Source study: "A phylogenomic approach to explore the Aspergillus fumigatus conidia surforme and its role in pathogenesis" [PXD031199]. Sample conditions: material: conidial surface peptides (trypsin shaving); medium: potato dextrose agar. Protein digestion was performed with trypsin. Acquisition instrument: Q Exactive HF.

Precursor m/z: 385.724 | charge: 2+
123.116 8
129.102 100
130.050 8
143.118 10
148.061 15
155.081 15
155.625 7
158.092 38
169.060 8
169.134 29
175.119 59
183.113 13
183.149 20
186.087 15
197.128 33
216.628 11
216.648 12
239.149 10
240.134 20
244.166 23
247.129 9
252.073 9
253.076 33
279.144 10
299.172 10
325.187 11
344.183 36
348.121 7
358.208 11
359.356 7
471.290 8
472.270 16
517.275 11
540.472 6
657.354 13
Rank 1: LGQKPVE (confidence 98%)
Modified residues: none
Theoretical neutral mass: 769.4334 Da
Cleavages seen: 5 of 6
Neutral mass: 769.433 Da
Peptide ends: one end was not made by the enzyme
Residues the ladder does not order: G2-Q3
Peak identities: 148.061 y1, 247.129 y2, 344.183 y3, 472.270 y4, 657.354 y6, 299.172 b3, 130.050 y1-H2O, 143.118 a2